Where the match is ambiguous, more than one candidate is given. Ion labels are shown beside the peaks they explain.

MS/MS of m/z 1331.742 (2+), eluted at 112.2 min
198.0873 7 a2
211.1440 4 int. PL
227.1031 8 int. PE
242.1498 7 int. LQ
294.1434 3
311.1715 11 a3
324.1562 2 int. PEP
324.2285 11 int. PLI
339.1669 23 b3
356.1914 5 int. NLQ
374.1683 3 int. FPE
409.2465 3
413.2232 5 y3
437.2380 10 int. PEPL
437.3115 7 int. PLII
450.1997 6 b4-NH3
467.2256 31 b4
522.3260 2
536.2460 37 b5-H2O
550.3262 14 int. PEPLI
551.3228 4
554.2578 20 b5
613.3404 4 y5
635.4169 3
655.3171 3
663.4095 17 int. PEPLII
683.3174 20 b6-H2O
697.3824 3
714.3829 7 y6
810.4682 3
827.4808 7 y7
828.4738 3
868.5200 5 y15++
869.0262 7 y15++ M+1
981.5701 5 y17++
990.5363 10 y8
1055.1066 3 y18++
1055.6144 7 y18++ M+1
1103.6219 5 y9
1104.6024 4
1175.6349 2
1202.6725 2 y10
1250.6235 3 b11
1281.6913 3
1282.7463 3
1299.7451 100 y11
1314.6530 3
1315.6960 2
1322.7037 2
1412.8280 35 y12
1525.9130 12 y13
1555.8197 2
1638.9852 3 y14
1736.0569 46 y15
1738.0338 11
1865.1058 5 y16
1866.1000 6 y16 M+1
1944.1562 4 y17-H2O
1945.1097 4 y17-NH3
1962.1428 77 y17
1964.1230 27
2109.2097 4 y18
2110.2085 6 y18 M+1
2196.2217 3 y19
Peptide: (pyro)-QNLQSFPEPLIIPVLYLTSLTHR [0.99]
Mods: cyclisation to pyroglutamate on the N-terminus
Molecular formula: C125H196N30O34
Monoisotopic mass: 2661.4530 Da
Explained intensity: 88%
Bonds covered: 17 of 22
Order not fixed by the main ion series: Q1-L3, S19-L20, T21-R23

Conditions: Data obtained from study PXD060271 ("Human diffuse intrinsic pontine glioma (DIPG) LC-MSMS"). Origin (species): Homo sapiens. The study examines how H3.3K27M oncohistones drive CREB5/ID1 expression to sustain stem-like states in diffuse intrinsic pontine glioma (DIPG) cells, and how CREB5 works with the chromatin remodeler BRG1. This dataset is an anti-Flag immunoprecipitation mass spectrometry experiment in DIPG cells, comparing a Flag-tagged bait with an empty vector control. Protease used: trypsin. Fragmentation was carried out by HCD, with Q Exactive HF as the instrument.